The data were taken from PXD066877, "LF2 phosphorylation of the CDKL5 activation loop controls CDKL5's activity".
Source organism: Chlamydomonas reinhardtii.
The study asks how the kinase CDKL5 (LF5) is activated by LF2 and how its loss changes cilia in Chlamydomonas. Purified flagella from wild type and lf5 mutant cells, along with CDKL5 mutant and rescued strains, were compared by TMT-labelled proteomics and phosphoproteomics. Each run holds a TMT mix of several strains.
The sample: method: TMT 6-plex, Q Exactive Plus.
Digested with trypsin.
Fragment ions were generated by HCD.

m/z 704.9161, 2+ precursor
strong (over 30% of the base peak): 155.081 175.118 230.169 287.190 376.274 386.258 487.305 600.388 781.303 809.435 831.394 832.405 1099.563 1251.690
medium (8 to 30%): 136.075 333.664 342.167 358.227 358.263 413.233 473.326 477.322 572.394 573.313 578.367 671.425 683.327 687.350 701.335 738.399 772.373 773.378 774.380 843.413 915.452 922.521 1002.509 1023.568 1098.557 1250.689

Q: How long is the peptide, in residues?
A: 9 residues long.

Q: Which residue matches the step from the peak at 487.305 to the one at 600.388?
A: Gap: 113.083 | Match: leucine or isoleucine (L/I) | Residue mass: 113.084

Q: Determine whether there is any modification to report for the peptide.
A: Yes - a TMT 6/10/11-plex tag on the N-terminus, carbamidomethylation on C6 and a TMT 6/10/11-plex tag on K9.

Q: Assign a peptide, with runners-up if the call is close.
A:
- [+229.1629]-GVTIAC[+57.0215]TTK[+229.1629], probability 99%

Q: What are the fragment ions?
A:
* 230.169 = whole tag
* 287.190 = b1
* 358.263 = a2
* 376.274 = y1
* 386.258 = b2
* 477.322 = y2
* 487.305 = b3
* 572.394 = a4
* 578.367 = y3
* 600.388 = b4
* 671.425 = b5
* 738.399 = y4
* 809.435 = y5
* 922.521 = y6
* 1023.568 = y7

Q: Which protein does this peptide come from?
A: Elongation factor Tu, chloroplastic (CHLRE_12g498600v5, A0A2K3D3E1), residues 109 to 117 (not unique: other genes encoding it, 2).

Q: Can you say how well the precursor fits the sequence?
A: Calc. m/z 704.9153, error +1.1 ppm.

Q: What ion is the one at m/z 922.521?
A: At m/z 922.521: y6, corresponding to the last 6 residues (IACTTK), charge 1+.